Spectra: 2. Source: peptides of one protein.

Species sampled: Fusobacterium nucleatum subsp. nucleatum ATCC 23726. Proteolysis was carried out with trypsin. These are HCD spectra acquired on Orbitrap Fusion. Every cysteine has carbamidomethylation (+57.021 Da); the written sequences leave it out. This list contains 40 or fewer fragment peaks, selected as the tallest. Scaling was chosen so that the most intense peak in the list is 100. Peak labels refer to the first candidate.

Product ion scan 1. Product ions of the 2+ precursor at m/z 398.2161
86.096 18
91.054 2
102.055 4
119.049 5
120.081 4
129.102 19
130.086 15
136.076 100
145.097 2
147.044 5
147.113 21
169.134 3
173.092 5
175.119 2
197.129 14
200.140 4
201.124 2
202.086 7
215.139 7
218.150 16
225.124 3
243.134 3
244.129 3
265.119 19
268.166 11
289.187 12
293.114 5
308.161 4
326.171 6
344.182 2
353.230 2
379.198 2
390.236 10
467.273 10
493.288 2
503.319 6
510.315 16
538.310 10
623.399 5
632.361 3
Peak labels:
| m/z | ion |
|---|---|
| 136.076 | imm. Y |
| 147.113 | y1 |
| 265.119 | a2 |
| 129.102 | y1-H2O |
| 86.096 | imm. L/I |
| 218.150 | y2 |
| 130.086 | y1-NH3 |
| 197.129 | internal LT-H2O |
| 289.187 | y3 |
| 390.236 | y4 |
| 215.139 | internal LT |
| 326.171 | internal ELT-H2O |
| 503.319 | y5 |
| 173.092 | internal TA |
| 293.114 | b2 |
| 102.055 | imm. E |
| 200.140 | y2-H2O |
| 244.129 | internal TAA |
| 243.134 | internal EL |
| 632.361 | y6 |
| 225.124 | internal EL-H2O |
| 344.182 | internal ELT |
| 145.097 | internal TA-CO |
| 201.124 | y2-NH3 |
First choice: YELTAAK
P(correct): 99%

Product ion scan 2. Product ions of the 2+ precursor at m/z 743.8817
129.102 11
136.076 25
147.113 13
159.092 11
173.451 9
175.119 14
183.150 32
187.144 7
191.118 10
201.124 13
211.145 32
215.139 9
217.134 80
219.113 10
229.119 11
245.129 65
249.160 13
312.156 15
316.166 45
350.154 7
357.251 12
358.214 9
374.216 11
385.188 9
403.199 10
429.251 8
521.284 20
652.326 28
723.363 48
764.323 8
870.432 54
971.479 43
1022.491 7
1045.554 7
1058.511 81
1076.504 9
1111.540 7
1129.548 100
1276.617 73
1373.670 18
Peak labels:
| m/z | ion |
|---|---|
| 1129.548 | y11 |
| 1058.511 | y10 |
| 217.134 | internal PF-CO |
| 1276.617 | y12 |
| 245.129 | internal PF |
| 870.432 | y8 |
| 723.363 | y7 |
| 316.166 | internal PFA |
| 971.479 | y9 |
| 183.150 | a2 |
| 211.145 | b2 |
| 652.326 | y6 |
| 521.284 | y5 |
| 1373.670 | y13 |
| 175.119 | y1 |
| 374.216 | y4 |
| 403.199 | internal PFAS |
| 219.113 | internal FA |
| 191.118 | internal FA-CO |
| 358.214 | b3 |
| 429.251 | b4 |
| 1111.540 | y11-H2O |
| 350.154 | internal FAM |
First choice: IPFASTFAMFAAGR
P(correct): 99%

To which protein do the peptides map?
Transketolase, pyridine binding domain protein (tkt2, D5RFZ1).

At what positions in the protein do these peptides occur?
IPFASTFAMFAAGR (71-84), YELTAAK (293-299).

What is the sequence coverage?
They cover 21 of 309 residues (7%).